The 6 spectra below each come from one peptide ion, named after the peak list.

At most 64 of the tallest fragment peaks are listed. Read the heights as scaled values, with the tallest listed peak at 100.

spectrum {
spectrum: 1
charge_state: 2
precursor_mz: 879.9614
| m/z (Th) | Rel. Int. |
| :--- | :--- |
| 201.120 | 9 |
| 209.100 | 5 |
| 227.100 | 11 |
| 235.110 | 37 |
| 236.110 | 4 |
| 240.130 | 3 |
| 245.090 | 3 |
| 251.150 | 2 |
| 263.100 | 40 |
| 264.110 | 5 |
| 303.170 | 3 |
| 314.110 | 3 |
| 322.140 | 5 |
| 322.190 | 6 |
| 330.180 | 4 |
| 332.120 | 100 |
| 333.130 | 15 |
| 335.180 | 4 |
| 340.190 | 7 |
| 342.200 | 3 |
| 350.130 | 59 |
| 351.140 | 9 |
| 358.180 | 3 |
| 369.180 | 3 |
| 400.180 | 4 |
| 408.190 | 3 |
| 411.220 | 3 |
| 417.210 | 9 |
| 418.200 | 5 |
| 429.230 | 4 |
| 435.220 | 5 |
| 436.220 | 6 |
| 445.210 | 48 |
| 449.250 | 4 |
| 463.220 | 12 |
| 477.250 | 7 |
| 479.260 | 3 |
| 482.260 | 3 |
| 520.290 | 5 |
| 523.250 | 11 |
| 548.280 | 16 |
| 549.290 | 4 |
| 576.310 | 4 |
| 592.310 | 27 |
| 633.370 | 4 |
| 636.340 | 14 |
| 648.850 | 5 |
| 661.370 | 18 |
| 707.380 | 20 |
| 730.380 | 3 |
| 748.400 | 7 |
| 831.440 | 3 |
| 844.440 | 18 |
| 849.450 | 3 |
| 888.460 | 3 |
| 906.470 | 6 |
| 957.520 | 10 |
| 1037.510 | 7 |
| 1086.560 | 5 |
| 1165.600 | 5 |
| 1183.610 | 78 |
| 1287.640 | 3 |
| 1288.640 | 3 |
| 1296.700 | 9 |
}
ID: DFSLLPELHALSTGMK
Estimated probability: 0.99
Theoretical neutral mass: 1757.9022 Da
Backbone bonds with an ion: 12 of 15
Species: Rattus norvegicus
Stretches of unproven order: D1-F2, G14-K16
Annotated peaks: 235.11: a2; 245.09: b2-H2O; 251.15: internal LH; 263.10: b2; 322.14: a3; 332.12: b3-H2O; 335.18: y3; 350.13: b3; 435.22: a4; 436.22: y4; 445.21: b4-H2O; 463.22: b4; 479.26: y9++; 523.25: y5; 548.28: internal PELHA; 576.31: b5; 592.31: y11++; 636.34: y6; 648.85: y12++; 661.37: internal PELHAL; 707.38: y7; 844.44: y8; 957.52: y9; 1086.56: y10; 1165.60: y11-H2O; 1183.61: y11; 1296.70: y12

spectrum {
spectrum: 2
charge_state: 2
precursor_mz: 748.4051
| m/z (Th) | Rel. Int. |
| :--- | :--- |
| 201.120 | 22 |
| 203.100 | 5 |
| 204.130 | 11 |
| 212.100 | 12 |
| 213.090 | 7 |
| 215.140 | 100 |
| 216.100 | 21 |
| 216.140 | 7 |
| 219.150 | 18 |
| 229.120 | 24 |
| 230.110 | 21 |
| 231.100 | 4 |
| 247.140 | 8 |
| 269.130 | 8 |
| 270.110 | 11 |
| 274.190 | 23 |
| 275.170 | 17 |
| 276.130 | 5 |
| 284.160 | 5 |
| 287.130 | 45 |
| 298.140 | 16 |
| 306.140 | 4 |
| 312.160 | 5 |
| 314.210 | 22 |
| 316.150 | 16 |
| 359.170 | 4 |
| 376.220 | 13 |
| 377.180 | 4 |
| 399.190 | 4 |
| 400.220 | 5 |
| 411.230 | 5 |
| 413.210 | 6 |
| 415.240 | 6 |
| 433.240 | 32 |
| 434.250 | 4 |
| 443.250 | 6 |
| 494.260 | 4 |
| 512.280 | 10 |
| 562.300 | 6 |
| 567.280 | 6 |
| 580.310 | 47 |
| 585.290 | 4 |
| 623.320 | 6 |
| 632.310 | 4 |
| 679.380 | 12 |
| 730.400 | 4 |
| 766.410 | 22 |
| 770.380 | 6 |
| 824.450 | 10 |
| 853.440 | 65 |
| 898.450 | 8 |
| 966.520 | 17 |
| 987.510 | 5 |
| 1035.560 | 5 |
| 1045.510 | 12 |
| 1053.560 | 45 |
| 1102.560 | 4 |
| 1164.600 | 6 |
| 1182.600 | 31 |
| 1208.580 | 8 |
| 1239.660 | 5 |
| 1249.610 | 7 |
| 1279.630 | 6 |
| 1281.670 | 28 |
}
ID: TIVESISSVFGTAGK
Estimated probability: 0.99
Theoretical neutral mass: 1494.7930 Da
Backbone bonds with an ion: 11 of 14
Stretches of unproven order: T1-I2, A13-K15
Annotated peaks: 215.14: b2; 229.12: internal VE; 275.17: y3; 298.14: internal VES-H2O; 314.21: b3; 316.15: internal VES; 376.22: y4; 377.18: internal FGTA; 433.24: y5; 443.25: b4; 562.30: y6-H2O; 580.31: y6; 679.38: y7; 730.40: b7; 766.41: y8; 853.44: y9; 966.52: y10; 1053.56: y11; 1164.60: y12-H2O; 1182.60: y12; 1281.67: y13

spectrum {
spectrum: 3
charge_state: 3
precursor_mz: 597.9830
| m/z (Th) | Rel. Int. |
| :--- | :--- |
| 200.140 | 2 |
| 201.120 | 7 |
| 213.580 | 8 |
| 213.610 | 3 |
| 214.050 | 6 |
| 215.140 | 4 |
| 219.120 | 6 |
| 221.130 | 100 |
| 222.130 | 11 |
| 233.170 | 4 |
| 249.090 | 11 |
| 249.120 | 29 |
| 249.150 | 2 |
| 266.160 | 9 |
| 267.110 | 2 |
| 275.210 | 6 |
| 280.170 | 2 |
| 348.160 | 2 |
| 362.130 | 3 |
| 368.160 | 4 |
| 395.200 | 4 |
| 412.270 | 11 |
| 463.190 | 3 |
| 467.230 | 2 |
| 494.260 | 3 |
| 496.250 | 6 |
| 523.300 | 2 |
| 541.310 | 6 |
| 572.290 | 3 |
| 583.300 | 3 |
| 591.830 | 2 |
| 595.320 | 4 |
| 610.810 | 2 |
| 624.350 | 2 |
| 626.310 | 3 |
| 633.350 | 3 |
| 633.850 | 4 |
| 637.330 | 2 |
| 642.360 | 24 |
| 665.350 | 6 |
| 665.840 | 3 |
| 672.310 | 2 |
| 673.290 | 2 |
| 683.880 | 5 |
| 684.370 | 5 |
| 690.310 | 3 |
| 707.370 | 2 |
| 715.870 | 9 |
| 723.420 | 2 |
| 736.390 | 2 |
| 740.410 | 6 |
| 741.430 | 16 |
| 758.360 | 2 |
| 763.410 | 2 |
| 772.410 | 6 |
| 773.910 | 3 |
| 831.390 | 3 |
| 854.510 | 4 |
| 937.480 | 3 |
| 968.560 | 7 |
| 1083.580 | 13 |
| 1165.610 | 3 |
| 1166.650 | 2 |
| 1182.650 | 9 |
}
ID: TFLTM[Oxidation]VDNLVTEHKK
Estimated probability: 0.99
Theoretical neutral mass: 1790.9237 Da
Backbone bonds with an ion: 12 of 14
Species: Rattus norvegicus
Stretches of unproven order: T1-F2
Annotated peaks: 215.14: internal LT; 221.13: a2; 249.09: internal TM[Oxidation]; 249.12: b2; 266.16: internal HK; 267.11: internal EH; 275.21: y2; 348.16: internal TM[Oxidation]V; 368.16: internal TEH; 412.27: y3; 463.19: internal TM[Oxidation]VD; 467.23: internal VTEH; 496.25: internal TEHK; 523.30: y4-H2O; 541.31: y4; 591.83: y10++; 624.35: y5-H2O; 633.35: y11-CH4SO++; 633.85: y11-CH4SO++ M+1; 642.36: y5; 665.35: y11++; 715.87: y12++; 723.42: y6-H2O; 740.41: y13-CH4SO++; 741.43: y6; 763.41: y13-H2O++; 772.41: y13++; 854.51: y7; 968.56: y8; 1083.58: y9; 1165.61: y10-NH3; 1182.65: y10

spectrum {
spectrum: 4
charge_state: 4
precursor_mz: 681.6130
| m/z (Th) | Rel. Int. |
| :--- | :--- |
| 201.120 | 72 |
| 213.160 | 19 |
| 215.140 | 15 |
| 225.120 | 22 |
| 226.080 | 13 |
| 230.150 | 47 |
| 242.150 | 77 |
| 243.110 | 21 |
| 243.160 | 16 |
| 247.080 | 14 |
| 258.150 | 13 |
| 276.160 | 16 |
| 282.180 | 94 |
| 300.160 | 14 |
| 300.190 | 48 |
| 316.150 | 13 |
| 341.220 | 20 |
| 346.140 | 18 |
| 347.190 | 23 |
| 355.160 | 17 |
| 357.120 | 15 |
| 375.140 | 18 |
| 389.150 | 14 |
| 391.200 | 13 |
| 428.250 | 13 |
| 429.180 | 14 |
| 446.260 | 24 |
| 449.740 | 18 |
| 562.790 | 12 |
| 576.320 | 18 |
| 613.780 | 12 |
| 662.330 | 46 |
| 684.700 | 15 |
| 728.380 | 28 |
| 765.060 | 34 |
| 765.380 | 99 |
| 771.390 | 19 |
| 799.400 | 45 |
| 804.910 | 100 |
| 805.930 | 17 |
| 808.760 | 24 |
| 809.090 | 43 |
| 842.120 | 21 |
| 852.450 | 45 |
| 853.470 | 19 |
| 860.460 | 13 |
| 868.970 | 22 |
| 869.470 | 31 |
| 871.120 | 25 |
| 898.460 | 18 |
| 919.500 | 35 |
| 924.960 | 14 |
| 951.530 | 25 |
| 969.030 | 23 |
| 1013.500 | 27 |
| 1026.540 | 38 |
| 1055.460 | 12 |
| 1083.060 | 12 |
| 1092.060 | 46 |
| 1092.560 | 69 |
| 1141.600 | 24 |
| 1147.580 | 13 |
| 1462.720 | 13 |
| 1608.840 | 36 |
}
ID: LSVLQMDVTKPEQIKDVHSEVAEK
Estimated probability: 0.99
Theoretical neutral mass: 2722.4211 Da
Backbone bonds with an ion: 16 of 23
Species: Rattus norvegicus
Stretches of unproven order: L1-S2, L4-Q5, P11-I14, S19-E20, E23-K24
Annotated peaks: 201.12: b2; 213.16: internal VL; 230.15: internal TK; 242.15: internal LQ; 258.15: y2-H2O; 276.16: y2; 282.18: b3-H2O; 300.16: y8+++; 300.19: b3; 316.15: internal DVT; 341.22: internal VLQ; 347.19: y3; 391.20: y7-H2O++; 428.25: y4-H2O; 446.26: y4; 449.74: y8++; 562.79: y10-NH3++; 662.33: y6; 684.70: y18+++; 728.38: y19+++; 799.40: y7; 804.91: y14++; 808.76: y21+++; 809.09: y21+++ M+1; 860.46: y15-NH3++; 868.97: y15++; 869.47: y15++ M+1; 898.46: y8; 919.50: y16++; 969.03: y17++; 1013.50: y9; 1026.54: y18++; 1083.06: y19-H2O++; 1092.06: y19++; 1092.56: y19++ M+1; 1141.60: y10; 1147.58: y20-NH3++; 1608.84: y14

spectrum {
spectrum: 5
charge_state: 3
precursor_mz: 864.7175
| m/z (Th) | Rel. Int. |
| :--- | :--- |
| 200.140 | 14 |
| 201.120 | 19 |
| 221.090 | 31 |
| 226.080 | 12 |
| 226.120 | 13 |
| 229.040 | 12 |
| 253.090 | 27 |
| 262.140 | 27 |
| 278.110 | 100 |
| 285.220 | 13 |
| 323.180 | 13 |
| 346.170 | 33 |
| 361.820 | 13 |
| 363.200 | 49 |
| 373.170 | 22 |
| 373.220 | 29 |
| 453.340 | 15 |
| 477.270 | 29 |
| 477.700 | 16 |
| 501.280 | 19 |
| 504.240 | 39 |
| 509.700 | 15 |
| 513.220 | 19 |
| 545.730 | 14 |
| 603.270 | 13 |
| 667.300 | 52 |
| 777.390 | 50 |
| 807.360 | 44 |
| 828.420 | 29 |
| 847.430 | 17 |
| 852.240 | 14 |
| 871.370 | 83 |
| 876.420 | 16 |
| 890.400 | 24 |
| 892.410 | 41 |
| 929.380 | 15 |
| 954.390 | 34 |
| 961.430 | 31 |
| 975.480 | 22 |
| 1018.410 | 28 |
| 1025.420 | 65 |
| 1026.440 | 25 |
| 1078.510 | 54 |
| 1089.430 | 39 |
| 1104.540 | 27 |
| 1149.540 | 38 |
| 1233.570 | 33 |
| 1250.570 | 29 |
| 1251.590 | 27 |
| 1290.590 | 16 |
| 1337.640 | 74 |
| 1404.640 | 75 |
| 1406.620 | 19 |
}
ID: VTYLVHDFEEGGGVAM[Oxidation]GM[Oxidation]YNQDK
Estimated probability: 0.99
Theoretical neutral mass: 2591.1308 Da
Backbone bonds with an ion: 14 of 22
Stretches of unproven order: V1-T2, Y3-L4, V5-D7, G17-M18, N20-Q21, D22-K23
Annotated peaks: 201.12: b2; 262.14: y2; 346.17: b3-H2O; 373.17: y3-NH3; 477.27: b4; 477.70: y8-CH4SO++; 504.24: y4; 509.70: y8++; 667.30: y5; 807.36: y7-CH4SO; 828.42: b7; 871.37: y7; 954.39: y8-CH4SO; 975.48: b8; 1018.41: y8; 1089.43: y9; 1104.54: b9; 1233.57: b10; 1290.59: b11; 1404.64: b13

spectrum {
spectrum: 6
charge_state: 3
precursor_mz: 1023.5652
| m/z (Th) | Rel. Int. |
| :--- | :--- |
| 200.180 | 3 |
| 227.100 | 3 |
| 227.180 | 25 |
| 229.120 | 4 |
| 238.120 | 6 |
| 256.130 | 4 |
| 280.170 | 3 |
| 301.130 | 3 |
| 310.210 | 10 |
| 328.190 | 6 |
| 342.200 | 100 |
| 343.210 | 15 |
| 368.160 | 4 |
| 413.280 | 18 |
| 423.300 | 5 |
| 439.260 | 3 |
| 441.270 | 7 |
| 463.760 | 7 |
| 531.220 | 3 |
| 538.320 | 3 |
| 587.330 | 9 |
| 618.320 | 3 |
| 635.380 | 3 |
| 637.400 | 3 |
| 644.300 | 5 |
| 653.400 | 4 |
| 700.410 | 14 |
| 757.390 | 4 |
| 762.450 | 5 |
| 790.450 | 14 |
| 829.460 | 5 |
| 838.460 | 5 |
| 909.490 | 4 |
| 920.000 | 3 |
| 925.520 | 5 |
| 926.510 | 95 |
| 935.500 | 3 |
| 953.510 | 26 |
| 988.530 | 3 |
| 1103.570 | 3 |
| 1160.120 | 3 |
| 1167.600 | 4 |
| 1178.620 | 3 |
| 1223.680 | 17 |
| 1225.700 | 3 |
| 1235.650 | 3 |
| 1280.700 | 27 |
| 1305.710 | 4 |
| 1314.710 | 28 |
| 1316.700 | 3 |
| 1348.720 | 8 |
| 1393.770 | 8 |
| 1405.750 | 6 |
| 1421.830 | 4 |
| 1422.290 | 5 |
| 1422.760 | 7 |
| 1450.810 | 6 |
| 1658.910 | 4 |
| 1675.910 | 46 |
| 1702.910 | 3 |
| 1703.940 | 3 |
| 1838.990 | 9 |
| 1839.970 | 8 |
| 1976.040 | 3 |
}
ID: ILDVPVLLTEHYPQGLGPTVPELGAQGVR
Estimated probability: 0.99
Theoretical neutral mass: 3067.6706 Da
Backbone bonds with an ion: 18 of 28
Stretches of unproven order: I1-D3, T9-E10, P13-Q14, P18-V20, G24-A25, Q26-R29
Annotated peaks: 229.12: internal LD; 238.12: internal GPT-H2O; 256.13: internal GPT; 301.13: internal HY; 328.19: internal LDV; 342.20: b3; 368.16: internal TEH; 413.28: a4; 423.30: internal PVLL; 439.26: internal VPEL; 441.27: b4; 463.76: y9++; 531.22: internal TEHY; 538.32: b5; 587.33: y6; 637.40: b6; 700.41: y7; 829.46: y8; 838.46: b15++; 909.49: y9-NH3; 920.00: y18++; 926.51: y9; 988.53: y19++; 1103.57: y21++; 1160.12: y22++; 1223.68: y12; 1280.70: y13; 1305.71: b25++; 1314.71: y25++; 1393.77: b12; 1450.81: y15; 1658.91: b15-NH3; 1675.91: b15; 1838.99: y18; 1976.04: y19

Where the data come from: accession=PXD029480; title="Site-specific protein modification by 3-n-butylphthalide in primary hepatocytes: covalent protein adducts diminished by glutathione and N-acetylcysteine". Species sampled: Rattus norvegicus. The study compares the hepatotoxicity of 3-n-butylphthalide and its major metabolites in primary human and rat hepatocytes, and maps covalent protein adducts formed by the reactive metabolite 3-OH-NBP. It also tests whether glutathione or N-acetylcysteine reduces these adducts. The single deposited run appears to be a control sample from rat hepatocytes. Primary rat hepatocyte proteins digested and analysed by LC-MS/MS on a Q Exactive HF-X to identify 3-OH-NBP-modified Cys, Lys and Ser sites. Cleavage enzyme: trypsin. Mass spectrometer: Q Exactive HF-X.